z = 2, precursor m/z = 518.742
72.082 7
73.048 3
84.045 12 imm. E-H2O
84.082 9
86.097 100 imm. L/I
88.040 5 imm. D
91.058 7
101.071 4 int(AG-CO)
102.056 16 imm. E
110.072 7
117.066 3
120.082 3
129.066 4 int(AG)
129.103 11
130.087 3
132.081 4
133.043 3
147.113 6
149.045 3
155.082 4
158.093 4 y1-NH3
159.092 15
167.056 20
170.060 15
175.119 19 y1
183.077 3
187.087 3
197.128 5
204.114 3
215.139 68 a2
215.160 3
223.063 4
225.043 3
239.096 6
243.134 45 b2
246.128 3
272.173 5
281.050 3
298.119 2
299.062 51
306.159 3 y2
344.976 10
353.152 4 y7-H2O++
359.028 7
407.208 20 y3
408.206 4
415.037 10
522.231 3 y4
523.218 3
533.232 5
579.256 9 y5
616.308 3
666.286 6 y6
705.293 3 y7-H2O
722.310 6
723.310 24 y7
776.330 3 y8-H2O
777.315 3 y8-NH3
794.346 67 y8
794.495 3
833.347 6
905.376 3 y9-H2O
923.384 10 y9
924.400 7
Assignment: LEAGSGDTMR [99%]
Modified residues: none
Backbone bonds with an ion: 9 of 9
Neutral mass: 1035.469 Da
Order taken from the database: none

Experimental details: Digested with trypsin. Fragmentation: HCD.